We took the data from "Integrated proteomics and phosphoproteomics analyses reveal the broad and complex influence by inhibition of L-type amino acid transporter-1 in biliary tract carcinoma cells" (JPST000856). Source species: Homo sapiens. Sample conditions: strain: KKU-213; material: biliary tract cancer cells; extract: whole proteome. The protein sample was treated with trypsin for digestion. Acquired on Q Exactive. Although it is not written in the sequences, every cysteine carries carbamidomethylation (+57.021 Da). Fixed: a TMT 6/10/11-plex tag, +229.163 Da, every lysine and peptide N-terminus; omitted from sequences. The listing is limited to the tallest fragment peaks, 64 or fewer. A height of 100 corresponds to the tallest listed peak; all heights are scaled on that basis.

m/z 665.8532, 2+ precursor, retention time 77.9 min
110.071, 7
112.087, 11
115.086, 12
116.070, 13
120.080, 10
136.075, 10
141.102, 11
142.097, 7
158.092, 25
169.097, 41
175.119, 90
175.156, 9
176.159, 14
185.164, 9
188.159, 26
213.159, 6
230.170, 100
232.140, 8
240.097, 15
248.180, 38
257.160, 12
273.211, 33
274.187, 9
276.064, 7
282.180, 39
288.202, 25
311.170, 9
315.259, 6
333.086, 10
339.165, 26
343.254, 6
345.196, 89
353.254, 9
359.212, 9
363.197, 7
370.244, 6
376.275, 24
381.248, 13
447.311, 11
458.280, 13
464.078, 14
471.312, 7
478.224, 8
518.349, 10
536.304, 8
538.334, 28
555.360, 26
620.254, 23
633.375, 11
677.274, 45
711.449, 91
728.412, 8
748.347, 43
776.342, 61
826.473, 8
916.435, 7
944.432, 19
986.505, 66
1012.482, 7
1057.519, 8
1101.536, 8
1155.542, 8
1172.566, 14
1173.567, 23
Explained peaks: {"112.09": "imm(R-NH3)", "141.10": "int. PA-CO", "158.09": "y1-NH3+", "169.10": "int. PA", "175.12": "y1+", "185.16": "int. LV-CO", "213.16": "int. LV", "230.17": "whole tag", "257.16": "y2-NH3+", "274.19": "y2+", "276.06": "int. CD", "282.18": "int. PAL", "333.09": "int. CDG", "345.20": "b1+", "370.24": "y3-NH3+", "381.25": "int. VPAL", "538.33": "y5-NH3+", "555.36": "y5+", "620.25": "b3+", "677.27": "b4+", "711.45": "y7+", "748.35": "a5+", "776.34": "b5+", "826.47": "y8+", "916.44": "a7+", "944.43": "b7+", "986.51": "y9+", "1057.52": "b8+"}
Candidate sequences:
1. N[Deamidated]CDGVPALVR [99%]
Chemical formula: C53[13C]4H96N15[15N]O18S
Monoisotopic mass: 1329.6914 Da
Precursor error: +0.4 ppm
Intensity explained: 66%
Bond coverage: 8 of 9
Protein's organism: Homo sapiens